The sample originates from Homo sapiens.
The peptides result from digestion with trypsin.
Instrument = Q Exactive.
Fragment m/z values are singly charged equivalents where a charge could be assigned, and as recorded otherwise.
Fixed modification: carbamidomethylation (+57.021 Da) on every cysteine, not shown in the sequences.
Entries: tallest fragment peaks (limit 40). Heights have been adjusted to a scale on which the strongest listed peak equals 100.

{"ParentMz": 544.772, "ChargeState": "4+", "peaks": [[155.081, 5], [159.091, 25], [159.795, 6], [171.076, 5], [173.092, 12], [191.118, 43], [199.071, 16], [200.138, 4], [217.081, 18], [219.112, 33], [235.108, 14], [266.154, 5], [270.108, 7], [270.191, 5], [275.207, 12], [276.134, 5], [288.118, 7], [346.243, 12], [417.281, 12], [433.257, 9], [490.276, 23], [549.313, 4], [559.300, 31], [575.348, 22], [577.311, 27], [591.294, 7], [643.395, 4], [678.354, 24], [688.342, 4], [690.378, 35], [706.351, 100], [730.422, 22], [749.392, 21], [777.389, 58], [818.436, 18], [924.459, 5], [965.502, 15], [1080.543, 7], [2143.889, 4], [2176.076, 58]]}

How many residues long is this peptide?
20 residues.

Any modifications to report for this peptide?
Modifications to report: none.

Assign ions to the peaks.
275.207	y2 +KK
346.243	y3 +A
417.281	y4 +A
575.348	y6 +SA
690.378	y7 +D
818.436	y8 +Q
965.502	y9 +F
1080.543	y10 +D
591.294	y11 2+ +T
270.191	b2 +RL
433.257	b3 +Y
490.276	b4 +G
577.311	b5 +S
706.351	b6 +E
777.389	b7 +A
924.459	b8 +F
559.300	b5-H2O
688.342	b6-H2O
549.313	a5
678.354	a6
749.392	a7
2176.076	precursor
155.081	int. AT-H2O
173.092	int. AT
191.118	int. AF-CO
199.071	int. SE-H2O
200.138	int. AK
217.081	int. SE
219.112	int. AF
270.108	int. SEA-H2O
276.134	int. FQ
288.118	int. SEA

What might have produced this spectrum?
RLYGSEAFATDFQDSAAAKK (confidence 0.99)

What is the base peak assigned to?
The peak at m/z 706.351 comes from b6, that is, the first 6 residues (RLYGSE), charge 1+.

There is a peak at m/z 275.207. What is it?
mz=275.207; ion=y2; description=the last 2 residues (KK), charge 1+

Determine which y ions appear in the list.
y2, y3, y4, y6, y7, y8, y9, y10 and y11.